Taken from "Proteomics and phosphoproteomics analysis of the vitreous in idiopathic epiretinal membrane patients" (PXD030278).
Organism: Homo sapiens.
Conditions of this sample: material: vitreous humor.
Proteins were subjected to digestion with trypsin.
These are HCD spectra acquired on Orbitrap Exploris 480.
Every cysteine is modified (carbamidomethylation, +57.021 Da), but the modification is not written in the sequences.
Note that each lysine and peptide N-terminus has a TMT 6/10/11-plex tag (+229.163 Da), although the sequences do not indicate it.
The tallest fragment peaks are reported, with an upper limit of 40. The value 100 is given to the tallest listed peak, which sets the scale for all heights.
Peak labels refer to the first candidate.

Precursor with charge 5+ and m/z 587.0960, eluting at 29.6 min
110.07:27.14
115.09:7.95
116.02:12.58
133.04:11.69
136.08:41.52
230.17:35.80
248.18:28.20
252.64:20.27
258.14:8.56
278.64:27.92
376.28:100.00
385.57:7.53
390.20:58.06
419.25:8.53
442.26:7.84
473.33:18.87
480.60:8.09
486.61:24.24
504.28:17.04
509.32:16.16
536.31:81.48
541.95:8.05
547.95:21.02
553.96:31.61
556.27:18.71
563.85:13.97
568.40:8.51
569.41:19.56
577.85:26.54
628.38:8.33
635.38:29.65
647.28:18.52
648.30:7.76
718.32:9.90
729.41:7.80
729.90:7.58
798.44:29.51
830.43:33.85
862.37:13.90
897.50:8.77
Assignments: {"376.28": "y1", "536.31": "y2", "635.38": "y3", "798.44": "y4", "897.50": "y5", "390.20": "b1", "647.28": "b3", "718.32": "b4", "862.37": "b6", "258.14": "SGL internal", "110.07": "imm. H", "133.04": "imm. C(cam)", "136.08": "imm. Y", "230.17": "whole tag"}
First choice: CPCASGLLCQPHSHSLVYVCK (prob. 0.99)
Mass error: +0.2 ppm | Bonds covered: 9 of 20 | Source protein: Dickkopf-related protein 3 (DKK3, Q9UBP4) | Residues: 265-285 | Stretches of unproven order: P2-C3, S5-G6, L7-L16